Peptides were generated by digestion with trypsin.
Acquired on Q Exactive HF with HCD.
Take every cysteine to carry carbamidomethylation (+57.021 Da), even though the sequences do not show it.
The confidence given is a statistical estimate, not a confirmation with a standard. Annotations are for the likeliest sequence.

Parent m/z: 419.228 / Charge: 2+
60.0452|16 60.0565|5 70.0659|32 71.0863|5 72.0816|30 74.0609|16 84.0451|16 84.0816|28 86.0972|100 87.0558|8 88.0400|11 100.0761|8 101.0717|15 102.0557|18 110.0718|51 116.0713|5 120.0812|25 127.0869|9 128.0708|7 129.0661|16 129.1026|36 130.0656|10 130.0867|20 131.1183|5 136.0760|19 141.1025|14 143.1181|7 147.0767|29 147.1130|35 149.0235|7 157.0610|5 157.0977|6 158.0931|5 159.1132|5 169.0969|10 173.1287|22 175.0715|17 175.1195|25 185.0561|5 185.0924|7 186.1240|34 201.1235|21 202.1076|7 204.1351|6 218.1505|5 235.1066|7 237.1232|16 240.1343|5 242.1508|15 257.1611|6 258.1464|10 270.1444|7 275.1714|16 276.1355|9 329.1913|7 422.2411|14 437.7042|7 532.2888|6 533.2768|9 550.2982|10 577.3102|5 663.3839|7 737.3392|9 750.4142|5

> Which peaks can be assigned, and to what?
60.0452 -> a1, 84.0451 -> imm. Q-17, 84.0816 -> imm. K-17, 86.0972 -> imm. L/I, 101.0717 -> imm. Q, 120.0812 -> imm. F, 129.1026 -> y1-18, 130.0867 -> y1-17, 147.0767 -> a2, 147.1130 -> y1, 157.0610 -> b2-18, 175.0715 -> b2, 257.1611 -> y2-18, 258.1464 -> y2-17, 270.1444 -> b3-18, 275.1714 -> y2, 422.2411 -> y3, 532.2888 -> y4-18, 533.2768 -> y4-17, 550.2982 -> y4, 663.3839 -> y5, 750.4142 -> y6

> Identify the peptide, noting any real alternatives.
SSLQFQK
Probability: 99%
Close rivals: none

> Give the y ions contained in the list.
y1, y2, y3, y4, y5 and y6.

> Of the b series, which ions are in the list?
b2.

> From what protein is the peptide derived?
Lipoprotein (CELE_Y43F8A.2, Q9U2G6, Caenorhabditis elegans), residues 174 to 180.